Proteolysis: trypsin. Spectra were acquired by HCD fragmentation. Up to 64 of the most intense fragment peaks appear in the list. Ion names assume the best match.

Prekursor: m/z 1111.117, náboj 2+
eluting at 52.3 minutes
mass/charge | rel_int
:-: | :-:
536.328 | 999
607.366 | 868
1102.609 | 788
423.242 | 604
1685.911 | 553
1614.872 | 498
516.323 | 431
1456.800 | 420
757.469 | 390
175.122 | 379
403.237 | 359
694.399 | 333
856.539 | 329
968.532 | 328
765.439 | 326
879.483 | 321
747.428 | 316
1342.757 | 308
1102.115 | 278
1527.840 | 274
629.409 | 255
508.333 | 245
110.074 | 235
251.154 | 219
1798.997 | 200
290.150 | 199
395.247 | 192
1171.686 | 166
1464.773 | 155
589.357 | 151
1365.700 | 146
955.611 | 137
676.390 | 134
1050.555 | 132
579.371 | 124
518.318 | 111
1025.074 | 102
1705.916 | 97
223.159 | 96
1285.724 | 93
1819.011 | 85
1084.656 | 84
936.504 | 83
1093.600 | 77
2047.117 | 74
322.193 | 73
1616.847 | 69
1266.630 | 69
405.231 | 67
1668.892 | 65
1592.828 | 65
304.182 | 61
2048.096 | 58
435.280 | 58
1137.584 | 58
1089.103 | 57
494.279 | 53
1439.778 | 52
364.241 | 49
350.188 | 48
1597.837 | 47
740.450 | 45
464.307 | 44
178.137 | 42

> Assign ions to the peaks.
m/z 175.122: y1
m/z 290.150: y2
m/z 403.237: y3
m/z 516.323: y4
m/z 629.409: y5
m/z 955.611: y8
m/z 1084.656: y9
m/z 1171.686: y10
m/z 1285.724: y11
m/z 1342.757: y12
m/z 1456.800: y13
m/z 1527.840: y14
m/z 1614.872: y15
m/z 1685.911: y16
m/z 1798.997: y17
m/z 968.532: y18 2+
m/z 1025.074: y19 2+
m/z 423.242: b4
m/z 536.328: b5
m/z 607.366: b6
m/z 694.399: b7
m/z 765.439: b8
m/z 879.483: b9
m/z 936.504: b10
m/z 1050.555: b11
m/z 1137.584: b12
m/z 1266.630: b13
m/z 1365.700: b14
m/z 1464.773: b15
m/z 1592.828: b16
m/z 1705.916: b17
m/z 1819.011: b18
m/z 2047.117: b20
m/z 1439.778: y13-NH3
m/z 1597.837: y15-NH3
m/z 1668.892: y16-NH3
m/z 405.231: b4-H2O
m/z 518.318: b5-H2O
m/z 589.357: b6-H2O
m/z 676.390: b7-H2O
m/z 747.428: b8-H2O
m/z 395.247: a4
m/z 1102.115: p-H2O 2+
m/z 1102.609: p-NH3 2+
m/z 223.159: internal LH-CO
m/z 251.154: internal LH
m/z 322.193: internal ALH
m/z 110.074: imm. H

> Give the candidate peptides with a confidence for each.
1. TALHLASANGNSEVVKLLLDR (confident, 99%)

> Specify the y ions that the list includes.
y1, y2, y3, y4, y5, y8, y9, y10, y11, y12, y13, y14, y15, y16, y17, y18 and y19.

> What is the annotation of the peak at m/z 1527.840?
The identity of the m/z 1527.840 peak is y14: the last 14 residues (ANGNSEVVKLLLDR), charge 1+.